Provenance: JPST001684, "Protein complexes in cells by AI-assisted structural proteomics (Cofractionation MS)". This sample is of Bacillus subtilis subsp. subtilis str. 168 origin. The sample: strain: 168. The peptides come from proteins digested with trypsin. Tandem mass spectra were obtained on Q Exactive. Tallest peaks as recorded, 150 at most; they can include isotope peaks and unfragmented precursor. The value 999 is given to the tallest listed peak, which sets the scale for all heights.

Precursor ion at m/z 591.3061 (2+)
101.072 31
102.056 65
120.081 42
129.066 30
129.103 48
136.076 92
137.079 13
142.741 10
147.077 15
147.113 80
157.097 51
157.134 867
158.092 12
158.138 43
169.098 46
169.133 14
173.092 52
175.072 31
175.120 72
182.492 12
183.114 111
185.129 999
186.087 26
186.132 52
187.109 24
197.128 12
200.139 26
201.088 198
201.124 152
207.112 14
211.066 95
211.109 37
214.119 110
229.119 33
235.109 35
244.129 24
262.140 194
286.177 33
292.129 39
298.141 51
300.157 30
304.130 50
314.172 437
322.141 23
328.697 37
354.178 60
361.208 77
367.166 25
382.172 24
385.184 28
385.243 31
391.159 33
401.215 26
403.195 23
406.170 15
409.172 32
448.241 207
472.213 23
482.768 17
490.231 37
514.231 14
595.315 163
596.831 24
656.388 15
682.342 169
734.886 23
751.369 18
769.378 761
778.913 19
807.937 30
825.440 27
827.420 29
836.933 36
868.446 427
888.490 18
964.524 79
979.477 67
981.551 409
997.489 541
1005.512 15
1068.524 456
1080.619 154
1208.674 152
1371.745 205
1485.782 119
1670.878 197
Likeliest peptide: IAEVSSFSVDK [very strong, 99%]
Theoretical neutral mass: 1180.5976 Da; Error: +0.1 ppm; Backbone bonds with an ion: 10 of 10; Taxon: Bacillus subtilis
Matched peaks: imm(E) (102.06), imm(F) (120.08), y1-H2O (129.10), SS-CO internal (147.08), y1 (147.11), a2 (157.13), a2 isotope (158.14), VS-H2O internal (169.10), AE-CO internal (173.09), SS internal (175.07), b2 (185.13), b2 isotope (186.13), VS internal (187.11), AE internal (201.09), EV-CO internal (201.12), SF-CO internal (207.11), EV-H2O internal (211.11), EV internal (229.12), SF internal (235.11), y2-H2O (244.13), y2 (262.14), a3 (286.18), AEV internal (300.16), SSF-H2O internal (304.13), b3 (314.17), SSF internal (322.14), y3 (361.21), SSFS internal (409.17), y4 (448.24), y5 (595.32), y6 (682.34), y7-H2O (751.37), y7 (769.38), y8 (868.45), y9-H2O (979.48), y9 (997.49), y10 (1068.52)